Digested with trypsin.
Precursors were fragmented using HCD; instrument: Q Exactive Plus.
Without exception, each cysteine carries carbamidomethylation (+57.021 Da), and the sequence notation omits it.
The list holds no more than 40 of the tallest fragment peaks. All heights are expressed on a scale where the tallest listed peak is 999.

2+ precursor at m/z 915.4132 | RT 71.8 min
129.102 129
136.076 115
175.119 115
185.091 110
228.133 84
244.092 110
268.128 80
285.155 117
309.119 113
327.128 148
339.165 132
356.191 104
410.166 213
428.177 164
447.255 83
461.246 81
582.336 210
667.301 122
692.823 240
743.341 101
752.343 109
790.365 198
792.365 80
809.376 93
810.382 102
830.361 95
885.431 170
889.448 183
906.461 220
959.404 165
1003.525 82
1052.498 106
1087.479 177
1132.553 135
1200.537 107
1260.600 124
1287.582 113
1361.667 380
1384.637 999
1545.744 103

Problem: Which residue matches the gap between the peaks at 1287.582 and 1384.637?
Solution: Here the gap is 97.055, a match for proline (P) with its residue mass of 97.053.

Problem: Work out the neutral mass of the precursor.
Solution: It is 1828.812 Da, since (m/z − 1.00728) × 2 gives that value.

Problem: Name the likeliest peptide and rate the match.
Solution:
1. ENTTPSLQEYSFEER [firm]

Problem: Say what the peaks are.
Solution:
1384.637	y11
692.823	y11²⁺
1087.479	y8
959.404	y7
428.177	b4-H2O
327.128	b3-H2O
667.301	y5
136.076	imm Y
175.119	y1
1287.582	y10
244.092	b2
185.091	internal PS
1200.537	y9
743.341	y12²⁺
830.361	y6
Probable co-eluting peptide: QGVAITQENSLLDNTAR (2+), giving b3 285.155, b4 356.191, y4 461.246, y10 1132.553, y12 1361.667